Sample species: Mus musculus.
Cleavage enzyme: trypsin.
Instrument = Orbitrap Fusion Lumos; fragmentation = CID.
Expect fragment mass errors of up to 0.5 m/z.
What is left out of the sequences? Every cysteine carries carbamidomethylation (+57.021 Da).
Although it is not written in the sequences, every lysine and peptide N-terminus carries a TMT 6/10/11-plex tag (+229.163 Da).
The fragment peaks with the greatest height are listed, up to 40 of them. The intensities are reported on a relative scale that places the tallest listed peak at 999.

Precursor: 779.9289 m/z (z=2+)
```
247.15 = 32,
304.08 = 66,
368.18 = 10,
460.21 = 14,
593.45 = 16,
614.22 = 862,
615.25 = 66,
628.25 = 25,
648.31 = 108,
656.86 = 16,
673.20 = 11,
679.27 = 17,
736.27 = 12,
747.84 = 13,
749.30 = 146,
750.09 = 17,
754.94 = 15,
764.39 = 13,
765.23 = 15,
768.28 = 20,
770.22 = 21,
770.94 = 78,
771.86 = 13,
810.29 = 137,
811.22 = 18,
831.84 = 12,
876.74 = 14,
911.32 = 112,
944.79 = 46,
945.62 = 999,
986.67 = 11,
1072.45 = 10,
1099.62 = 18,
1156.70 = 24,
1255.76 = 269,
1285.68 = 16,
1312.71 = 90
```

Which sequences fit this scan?
ASFITPVPGGVGPM
Confidence in the match: near certain, 99%
Lower-ranked matches: nothing close

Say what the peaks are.
b7 945.62, y7 614.22, b11 1255.76, b5 749.30, y9 810.29, y10 911.32, b4 648.31, b12 1312.71, parent-H2O^2 770.94, y7 isotope 615.25, y3 304.08, y2 247.15, b10 1156.70, b9 1099.62, y9 isotope 811.22, y5 460.21

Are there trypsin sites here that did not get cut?
It has none.